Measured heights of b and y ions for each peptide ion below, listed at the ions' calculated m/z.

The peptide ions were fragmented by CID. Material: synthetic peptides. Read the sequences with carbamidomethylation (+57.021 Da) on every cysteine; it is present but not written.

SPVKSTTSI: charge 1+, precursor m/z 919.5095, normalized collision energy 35
284.160 ... 12 <b(3)>
412.255 ... 33 <b(4)>
499.287 ... 24 <b(5)>
600.335 ... 32 <b(6)>
636.356 ... 75 <y(6)>
701.383 ... 86 <b(7)>
735.425 ... 19 <y(7)>
788.415 ... 100 <b(8)>
832.477 ... 4 <y(8)>

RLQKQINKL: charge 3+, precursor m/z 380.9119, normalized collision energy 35
132.102 ... 10 <y(1)>
199.629 ... 3 <b(3)²⁺>
260.197 ... 7 <y(2)>
263.677 ... 4 <b(4)²⁺>
270.192 ... 19 <b(2)>
308.195 ... 9 <y(5)²⁺>
327.706 ... 14 <b(5)²⁺>
372.242 ... 10 <y(6)²⁺>
374.240 ... 13 <y(3)>
384.248 ... 1 <b(6)²⁺>
398.251 ... 31 <b(3)>
441.269 ... 4 <b(7)²⁺>
487.324 ... 29 <y(4)>
505.317 ... 100 <b(8)²⁺>
526.346 ... 61 <b(4)>
615.382 ... 13 <y(5)>
654.405 ... 1 <b(5)>
767.489 ... 3 <b(6)>

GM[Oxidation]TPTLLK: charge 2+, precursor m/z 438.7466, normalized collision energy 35
205.064 ... 33 <b(2)>
306.112 ... 33 <b(3)>
571.381 ... 56 <y(5)>
672.429 ... 100 <y(6)>
730.380 ... 11 <b(7)>

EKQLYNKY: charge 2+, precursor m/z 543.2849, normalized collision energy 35
182.081 ... 31 <y(1)>
258.145 ... 15 <b(2)>
294.145 ... 2 <y(4)²⁺>
310.176 ... 35 <y(2)>
350.687 ... 18 <y(5)²⁺>
386.203 ... 34 <b(3)>
388.701 ... 37 <b(6)²⁺>
414.716 ... 3 <y(6)²⁺>
424.219 ... 59 <y(3)>
452.748 ... 76 <b(7)²⁺>
478.764 ... 78 <y(7)²⁺>
499.287 ... 30 <b(4)>
587.282 ... 99 <y(4)>
662.351 ... 18 <b(5)>
700.366 ... 86 <y(5)>
776.394 ... 19 <b(6)>
828.425 ... 100 <y(6)>
904.489 ... 37 <b(7)>
956.520 ... 3 <y(7)>

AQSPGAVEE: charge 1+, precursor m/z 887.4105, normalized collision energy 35
512.246 ... 4 <b(6)>
601.283 ... 100 <y(6)>
611.315 ... 27 <b(7)>
688.315 ... 51 <y(7)>
740.357 ... 43 <b(8)>

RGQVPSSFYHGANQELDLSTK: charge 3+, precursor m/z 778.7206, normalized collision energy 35
248.160 ... 3 <y(2)>
282.155 ... 1 <y(5)²⁺>
335.193 ... 5 <y(3)>
342.188 ... 1 <b(3)>
356.690 ... 1 <b(7)²⁺>
430.225 ... 4 <b(8)²⁺>
441.257 ... 7 <b(4)>
448.277 ... 27 <y(4)>
467.248 ... 1 <y(8)²⁺>
511.756 ... 1 <b(9)²⁺>
524.269 ... 1 <y(9)²⁺>
538.310 ... 1 <b(5)>
559.788 ... 2 <y(10)²⁺>
563.304 ... 8 <y(5)>
580.286 ... 14 <b(10)²⁺>
608.797 ... 22 <b(11)²⁺>
625.342 ... 2 <b(6)>
644.315 ... 21 <b(12)²⁺>
656.828 ... 34 <y(12)²⁺>
676.388 ... 8 <y(6)>
701.337 ... 10 <b(13)²⁺>
712.374 ... 7 <b(7)>
738.360 ... 6 <y(13)²⁺>
765.366 ... 16 <b(14)²⁺>
805.430 ... 7 <y(7)>
811.894 ... 2 <y(14)²⁺>
829.887 ... 28 <b(15)²⁺>
855.410 ... 1 <y(15)²⁺>
859.442 ... 19 <b(8)>
886.429 ... 15 <b(16)²⁺>
898.926 ... 3 <y(16)²⁺>
933.489 ... 5 <y(8)>
943.943 ... 100 <b(17)²⁺>
947.453 ... 14 <y(17)²⁺>
996.987 ... 4 <y(18)²⁺>
1000.485 ... 25 <b(18)²⁺>
1022.505 ... 52 <b(9)>
1044.001 ... 5 <b(19)²⁺>
1047.532 ... 19 <y(9)>
1061.016 ... 2 <y(19)²⁺>
1089.527 ... 3 <y(20)²⁺>
1094.525 ... 8 <b(20)²⁺>
1118.569 ... 14 <y(10)>
1159.564 ... 10 <b(10)>
1175.590 ... 49 <y(11)>
1287.623 ... 2 <b(12)>
1312.649 ... 7 <y(12)>

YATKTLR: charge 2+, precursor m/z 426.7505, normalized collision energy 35
175.119 ... 11 <y(1)>
235.108 ... 31 <b(2)>
259.176 ... 5 <y(4)²⁺>
288.203 ... 8 <y(2)>
309.700 ... 64 <y(5)²⁺>
336.155 ... 23 <b(3)>
345.219 ... 54 <y(6)²⁺>
389.251 ... 66 <y(3)>
464.250 ... 2 <b(4)>
517.346 ... 41 <y(4)>
565.298 ... 2 <b(5)>
618.393 ... 100 <y(5)>
678.382 ... 3 <b(6)>
689.430 ... 13 <y(6)>

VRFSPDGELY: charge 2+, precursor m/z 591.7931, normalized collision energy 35
182.081 ... 11 <y(1)>
256.177 ... 2 <b(2)>
295.165 ... 20 <y(2)>
403.245 ... 1 <b(3)>
444.714 ... 12 <b(8)²⁺>
481.229 ... 2 <y(4)>
490.277 ... 12 <b(4)>
501.256 ... 100 <b(9)²⁺>
693.309 ... 10 <y(6)>
702.357 ... 6 <b(6)>
759.378 ... 2 <b(7)>
888.421 ... 60 <b(8)>
927.409 ... 5 <y(8)>
1001.505 ... 58 <b(9)>

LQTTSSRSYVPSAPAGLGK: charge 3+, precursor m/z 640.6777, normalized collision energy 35
242.150 ... 7 <b(2)>
343.198 ... 1 <b(3)>
399.229 ... 84 <y(9)²⁺>
448.764 ... 11 <y(10)²⁺>
512.757 ... 10 <b(9)²⁺>
531.277 ... 2 <b(5)>
542.330 ... 11 <y(6)>
562.291 ... 43 <b(10)²⁺>
610.817 ... 3 <b(11)²⁺>
613.367 ... 6 <y(7)>
651.862 ... 1 <y(13)²⁺>
689.852 ... 4 <b(13)²⁺>
695.378 ... 3 <y(14)²⁺>
700.399 ... 8 <y(8)>
738.894 ... 5 <y(15)²⁺>
789.418 ... 12 <y(16)²⁺>
797.452 ... 100 <y(9)>
839.942 ... 69 <y(17)²⁺>
858.949 ... 1 <b(17)²⁺>
896.520 ... 5 <y(10)>
1024.506 ... 7 <b(9)>
1123.574 ... 30 <b(10)>

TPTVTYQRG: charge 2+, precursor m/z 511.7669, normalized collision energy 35
199.108 ... 10 <b(2)>
232.140 ... 2 <y(2)>
300.155 ... 5 <b(3)>
312.659 ... 2 <y(5)²⁺>
360.199 ... 10 <y(3)>
399.224 ... 13 <b(4)>
412.717 ... 7 <y(7)²⁺>
461.243 ... 35 <y(8)²⁺>
474.251 ... 16 <b(8)²⁺>
500.271 ... 19 <b(5)>
523.262 ... 21 <y(4)>
624.310 ... 100 <y(5)>
663.335 ... 3 <b(6)>
723.378 ... 23 <y(6)>
791.393 ... 1 <b(7)>
824.426 ... 28 <y(7)>

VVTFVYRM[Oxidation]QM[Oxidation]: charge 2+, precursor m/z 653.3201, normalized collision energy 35
199.144 ... 3 <b(2)>
294.112 ... 3 <y(2)>
300.192 ... 7 <b(3)>
430.194 ... 8 <y(6)²⁺>
441.147 ... 15 <y(3)>
447.260 ... 22 <b(4)>
503.728 ... 5 <y(7)²⁺>
506.768 ... 2 <b(8)²⁺>
546.329 ... 34 <b(5)>
554.252 ... 58 <y(8)²⁺>
570.797 ... 8 <b(9)²⁺>
597.248 ... 44 <y(4)>
603.786 ... 6 <y(9)²⁺>
709.392 ... 20 <b(6)>
760.312 ... 100 <y(5)>
859.380 ... 35 <y(6)>
865.493 ... 20 <b(7)>
1006.448 ... 17 <y(7)>
1012.528 ... 16 <b(8)>
1107.496 ... 25 <y(8)>
1140.587 ... 20 <b(9)>

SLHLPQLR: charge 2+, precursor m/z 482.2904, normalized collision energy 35
175.119 ... 1 <y(1)>
338.182 ... 30 <b(3)>
338.692 ... 3 <b(6)²⁺>
382.232 ... 100 <y(6)²⁺>
438.774 ... 2 <y(7)²⁺>
451.266 ... 32 <b(4)>
513.314 ... 80 <y(4)>
626.398 ... 35 <y(5)>
763.457 ... 8 <y(6)>
789.462 ... 2 <b(7)>

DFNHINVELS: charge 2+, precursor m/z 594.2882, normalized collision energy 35
219.134 ... 6 <y(2)>
348.177 ... 5 <y(3)>
447.245 ... 2 <y(4)>
485.225 ... 10 <b(8)²⁺>
541.767 ... 100 <b(9)²⁺>
561.288 ... 1 <y(5)>
627.289 ... 2 <b(5)>
741.331 ... 4 <b(6)>
840.400 ... 15 <b(7)>
969.442 ... 27 <b(8)>
1082.526 ... 2 <b(9)>

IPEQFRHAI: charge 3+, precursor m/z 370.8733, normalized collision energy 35
132.102 ... 1 <y(1)>
450.738 ... 4 <y(7)²⁺>
454.741 ... 1 <b(7)²⁺>
490.259 ... 5 <b(8)²⁺>
499.264 ... 100 <y(8)²⁺>